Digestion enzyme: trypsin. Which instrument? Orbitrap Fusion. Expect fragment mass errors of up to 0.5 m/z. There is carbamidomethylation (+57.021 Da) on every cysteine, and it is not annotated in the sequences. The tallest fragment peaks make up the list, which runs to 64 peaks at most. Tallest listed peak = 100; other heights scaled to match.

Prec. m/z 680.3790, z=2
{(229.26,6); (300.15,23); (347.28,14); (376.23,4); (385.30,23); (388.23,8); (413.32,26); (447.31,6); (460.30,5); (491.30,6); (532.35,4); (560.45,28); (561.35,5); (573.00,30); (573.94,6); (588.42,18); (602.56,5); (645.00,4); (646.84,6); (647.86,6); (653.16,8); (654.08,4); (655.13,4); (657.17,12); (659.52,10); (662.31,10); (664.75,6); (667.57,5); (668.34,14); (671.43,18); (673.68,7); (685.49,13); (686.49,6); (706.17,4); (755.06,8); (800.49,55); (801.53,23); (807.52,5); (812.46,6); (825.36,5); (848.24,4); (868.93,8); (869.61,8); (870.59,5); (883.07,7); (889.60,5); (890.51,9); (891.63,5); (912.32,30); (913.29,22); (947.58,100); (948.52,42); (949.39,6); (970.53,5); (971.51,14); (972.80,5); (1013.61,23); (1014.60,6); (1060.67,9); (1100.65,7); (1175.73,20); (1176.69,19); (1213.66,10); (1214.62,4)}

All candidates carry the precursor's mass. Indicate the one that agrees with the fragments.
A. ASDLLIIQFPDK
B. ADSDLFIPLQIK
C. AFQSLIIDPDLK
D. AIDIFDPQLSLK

AIDIFDPQLSLK, labeled D.

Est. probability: 99%
Peak identities:
300.15 → b3
347.28 → y3
385.30 → a4
413.32 → b4
460.30 → y4
532.35 → a5
560.45 → b5
561.35 → b5 isotope
588.42 → y5
645.00 → y11++
667.57 → y6-H2O
671.43 → p-H2O++
685.49 → y6
686.49 → y6 isotope
800.49 → y7
801.53 → y7 isotope
947.58 → y8
948.52 → y8 isotope
1013.61 → b9
1014.60 → b9 isotope
1060.67 → y9
1100.65 → b10
1175.73 → y10
1176.69 → y10 isotope
1213.66 → b11
1214.62 → b11 isotope